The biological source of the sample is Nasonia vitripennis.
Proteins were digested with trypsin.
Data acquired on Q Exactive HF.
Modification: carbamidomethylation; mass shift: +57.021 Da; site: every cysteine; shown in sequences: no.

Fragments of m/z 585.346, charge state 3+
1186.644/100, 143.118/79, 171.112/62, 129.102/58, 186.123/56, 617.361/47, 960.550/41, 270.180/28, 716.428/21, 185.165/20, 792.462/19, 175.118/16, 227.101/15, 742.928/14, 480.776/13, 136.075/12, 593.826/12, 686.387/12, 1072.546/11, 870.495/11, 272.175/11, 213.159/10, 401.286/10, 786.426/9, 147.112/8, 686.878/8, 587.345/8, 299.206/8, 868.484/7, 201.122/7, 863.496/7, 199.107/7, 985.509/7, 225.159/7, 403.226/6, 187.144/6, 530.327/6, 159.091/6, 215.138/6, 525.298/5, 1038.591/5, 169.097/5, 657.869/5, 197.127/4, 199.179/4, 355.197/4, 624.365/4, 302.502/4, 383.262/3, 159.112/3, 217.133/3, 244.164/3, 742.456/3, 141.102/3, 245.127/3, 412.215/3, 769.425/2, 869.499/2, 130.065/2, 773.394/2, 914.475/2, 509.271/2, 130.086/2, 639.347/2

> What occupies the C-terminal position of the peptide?
Arginine [R].

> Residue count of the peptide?
The peptide has 16 residues.

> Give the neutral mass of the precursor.
1753.016 Da, i.e. (m/z − 1.00728) × 3.

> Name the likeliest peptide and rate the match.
{"AVVLGKPEPFVSELIR": "99%"}

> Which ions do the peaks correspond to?
m/z 175.118: y1 +R
m/z 401.286: y3 +LI
m/z 530.327: y4 +E
m/z 617.361: y5 +S
m/z 716.428: y6 +V
m/z 863.496: y7 +F
m/z 960.550: y8 +P
m/z 480.776: y8²⁺
m/z 1186.644: y10 +PE
m/z 593.826: y10²⁺
m/z 657.869: y11²⁺ +K
m/z 686.387: y12²⁺ +G
m/z 742.928: y13²⁺ +L
m/z 792.462: y14²⁺ +V
m/z 171.112: b2 +AV
m/z 270.180: b3 +V
m/z 383.262: b4 +L
m/z 1038.591: b10
m/z 143.118: a2
m/z 185.165: internal VL-CO
m/z 186.123: internal GK
m/z 199.107: internal PE-CO
m/z 213.159: internal VL
m/z 217.133: internal PF-CO
m/z 227.101: internal PE
m/z 245.127: internal PF
m/z 299.206: internal LGK
m/z 355.197: internal KPE
m/z 412.215: internal GKPE

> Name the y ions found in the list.
y1, y3, y4, y5, y6, y7, y8, y10, y11, y12, y13 and y14.

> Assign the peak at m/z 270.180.
The peak at m/z 270.180 comes from b3, that is, the first 3 residues (AVV), charge 1+.